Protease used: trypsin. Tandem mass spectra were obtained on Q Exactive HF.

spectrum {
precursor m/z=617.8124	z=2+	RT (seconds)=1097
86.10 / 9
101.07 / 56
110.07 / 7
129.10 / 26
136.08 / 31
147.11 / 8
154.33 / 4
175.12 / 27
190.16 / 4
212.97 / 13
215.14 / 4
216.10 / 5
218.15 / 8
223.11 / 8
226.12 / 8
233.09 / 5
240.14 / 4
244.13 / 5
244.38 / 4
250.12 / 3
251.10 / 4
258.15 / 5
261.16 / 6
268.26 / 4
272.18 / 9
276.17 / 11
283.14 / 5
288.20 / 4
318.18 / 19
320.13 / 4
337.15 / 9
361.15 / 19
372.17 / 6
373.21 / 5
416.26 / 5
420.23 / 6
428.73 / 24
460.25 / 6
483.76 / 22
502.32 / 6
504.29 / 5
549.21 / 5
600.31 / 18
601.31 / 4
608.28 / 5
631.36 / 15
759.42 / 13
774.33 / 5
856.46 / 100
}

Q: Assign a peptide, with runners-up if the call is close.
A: YSQPQSQQIR, 99%

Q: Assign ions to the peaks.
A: 175.12 -> y1 | 288.20 -> y2 | 416.26 -> y3 | 631.36 -> y5 | 759.42 -> y6 | 856.46 -> y7 | 428.73 -> y7^2+ | 251.10 -> b2 | 420.23 -> y7-NH3^2+ | 483.76 -> y8-H2O^2+ | 233.09 -> b2-H2O | 361.15 -> b3-H2O | 223.11 -> a2 | 216.10 -> int. SQ | 226.12 -> int. QP | 86.10 -> L/I immonium | 101.07 -> Q immonium | 136.08 -> Y immonium

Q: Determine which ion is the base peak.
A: m/z 856.46 is y7: the last 7 residues (PQSQQIR), charge 1+.

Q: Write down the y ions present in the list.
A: y1, y2, y3, y5, y6 and y7.